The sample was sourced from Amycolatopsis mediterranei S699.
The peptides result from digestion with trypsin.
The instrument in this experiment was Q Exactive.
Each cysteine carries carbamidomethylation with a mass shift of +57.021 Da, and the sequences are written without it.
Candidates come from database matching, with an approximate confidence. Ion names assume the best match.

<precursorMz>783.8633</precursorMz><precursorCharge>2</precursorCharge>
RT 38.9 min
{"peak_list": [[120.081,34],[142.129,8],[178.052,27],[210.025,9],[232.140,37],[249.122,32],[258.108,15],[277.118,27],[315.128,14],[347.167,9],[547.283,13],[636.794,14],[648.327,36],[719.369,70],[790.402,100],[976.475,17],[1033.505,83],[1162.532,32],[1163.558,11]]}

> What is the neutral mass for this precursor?
With 1.00728 as the proton mass, (m/z − 1.00728) × 2 = 1565.712 Da.

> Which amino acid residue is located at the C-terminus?
Arginine, i.e. R.

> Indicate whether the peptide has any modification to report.
No modification to report.

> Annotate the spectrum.
120.081 = immonium F; 232.140 = y2; 249.122 = a2; 258.108 = int. EQ; 277.118 = b2; 315.128 = int. QEG; 347.167 = y3; 547.283 = y5; 636.794 = y12-H2O^2; 648.327 = y6; 719.369 = y7; 790.402 = y8; 976.475 = y9; 1033.505 = y10; 1162.532 = y11

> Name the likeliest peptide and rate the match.
FEQEGWAATTVDGR (prob. 99%)